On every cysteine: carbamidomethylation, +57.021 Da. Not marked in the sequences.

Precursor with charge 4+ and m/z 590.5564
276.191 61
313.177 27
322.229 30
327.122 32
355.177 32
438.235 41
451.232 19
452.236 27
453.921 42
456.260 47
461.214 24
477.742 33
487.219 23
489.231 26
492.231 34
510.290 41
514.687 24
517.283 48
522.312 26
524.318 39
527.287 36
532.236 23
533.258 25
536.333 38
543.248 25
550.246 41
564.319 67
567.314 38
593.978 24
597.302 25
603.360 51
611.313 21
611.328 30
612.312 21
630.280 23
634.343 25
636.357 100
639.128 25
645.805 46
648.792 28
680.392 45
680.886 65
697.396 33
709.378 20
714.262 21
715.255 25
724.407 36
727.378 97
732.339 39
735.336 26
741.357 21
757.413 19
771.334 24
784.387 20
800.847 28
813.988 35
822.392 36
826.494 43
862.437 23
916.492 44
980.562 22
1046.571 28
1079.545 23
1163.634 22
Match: LAHEIYGDTPVWDILNPLHR
Certainty: fairly high
Modified residues: none; Calculated monoisotopic mass: 2358.2121 Da; Protein: Arsenical pump-driving ATPase (NEF87_001171, A0ABY6HN84); Residues: 364-383; Species: Candidatus Lokiarchaeum; Residues the ladder does not order: L1-E4, D8-T9, P10-V11, W12-L15, P17-R20
Identified fragments: {"636.36": "y5", "727.38": "b6", "564.32": "b5", "680.39": "y11²⁺", "453.92": "y11³⁺", "724.41": "internal-PVWDIL", "522.31": "y4", "862.44": "b15²⁺", "1079.55": "y18-NH3²⁺", "1163.63": "y9", "709.38": "b6-H2O", "784.39": "b7", "451.23": "b4"}

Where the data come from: Species of origin: Candidatus Lokiarchaeum ossiferum. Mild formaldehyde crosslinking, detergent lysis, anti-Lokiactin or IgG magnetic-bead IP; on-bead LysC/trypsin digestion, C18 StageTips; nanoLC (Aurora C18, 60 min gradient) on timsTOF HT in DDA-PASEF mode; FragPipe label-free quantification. Sample conditions: material: formaldehyde-crosslinked cell lysate; treatment: IgG beads (control); extract: immunoprecipitation, on-bead digest. Proteins were subjected to digestion with trypsin. Acquired on timsTOF HT.